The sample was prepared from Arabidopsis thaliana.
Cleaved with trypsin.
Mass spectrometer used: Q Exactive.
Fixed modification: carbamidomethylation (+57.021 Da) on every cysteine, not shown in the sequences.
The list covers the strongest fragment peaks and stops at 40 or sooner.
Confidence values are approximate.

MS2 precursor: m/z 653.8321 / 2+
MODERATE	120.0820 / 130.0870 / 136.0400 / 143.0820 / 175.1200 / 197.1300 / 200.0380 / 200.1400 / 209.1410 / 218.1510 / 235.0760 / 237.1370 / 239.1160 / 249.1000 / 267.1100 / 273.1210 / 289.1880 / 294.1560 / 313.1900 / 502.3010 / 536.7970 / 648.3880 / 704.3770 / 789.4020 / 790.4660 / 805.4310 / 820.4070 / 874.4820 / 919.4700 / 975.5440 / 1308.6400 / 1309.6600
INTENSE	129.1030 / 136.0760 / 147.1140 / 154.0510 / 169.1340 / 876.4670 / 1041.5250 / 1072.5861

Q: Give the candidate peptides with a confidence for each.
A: SM(ox)PVATACALAAK, probability 99%

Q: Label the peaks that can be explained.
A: 129.1030 = y1-H2O, 130.0870 = y1-NH3, 147.1140 = y1, 200.1400 = y2-H2O, 218.1510 = y2, 235.0760 = b2, 289.1880 = y3, 536.7970 = y11++, 704.3770 = y7, 805.4310 = y8, 876.4670 = y9, 975.5440 = y10, 1072.5861 = y11

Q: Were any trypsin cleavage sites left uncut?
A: No, none.